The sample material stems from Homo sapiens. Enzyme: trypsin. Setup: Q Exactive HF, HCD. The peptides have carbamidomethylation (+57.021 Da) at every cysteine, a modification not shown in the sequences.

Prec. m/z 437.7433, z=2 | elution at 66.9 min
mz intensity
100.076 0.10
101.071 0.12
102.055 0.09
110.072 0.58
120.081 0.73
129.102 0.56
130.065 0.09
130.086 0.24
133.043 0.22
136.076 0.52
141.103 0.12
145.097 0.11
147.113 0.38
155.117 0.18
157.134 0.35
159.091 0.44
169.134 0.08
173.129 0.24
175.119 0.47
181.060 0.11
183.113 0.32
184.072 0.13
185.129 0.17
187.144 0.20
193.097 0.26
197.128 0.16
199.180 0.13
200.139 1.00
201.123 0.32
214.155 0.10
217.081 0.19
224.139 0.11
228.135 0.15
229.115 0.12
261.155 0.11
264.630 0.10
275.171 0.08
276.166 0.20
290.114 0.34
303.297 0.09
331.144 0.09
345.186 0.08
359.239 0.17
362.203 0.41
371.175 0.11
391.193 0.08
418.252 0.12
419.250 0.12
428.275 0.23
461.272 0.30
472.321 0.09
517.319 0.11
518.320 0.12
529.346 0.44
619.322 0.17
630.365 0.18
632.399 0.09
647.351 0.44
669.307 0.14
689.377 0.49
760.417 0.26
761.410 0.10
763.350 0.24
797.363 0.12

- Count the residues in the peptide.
  Length: 7 residues.

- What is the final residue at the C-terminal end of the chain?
  K (lysine).

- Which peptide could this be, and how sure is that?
  NLWVSQK (confidence 99%)

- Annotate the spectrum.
  101.071 = Q immonium; 129.102 = y1-H2O; 130.086 = y1-NH3; 147.113 = y1; 159.091 = W immonium; 200.139 = a2; 228.135 = b2; 275.171 = y2; 362.203 = y3; 461.272 = y4; 647.351 = y5
Likely interfering peptide: LACGIIAR (2+, m/z 437.25): 175.119 = y1; 185.129 = b2; 359.239 = y3; 472.321 = y4; 529.346 = y5; 689.377 = y6; 760.417 = y7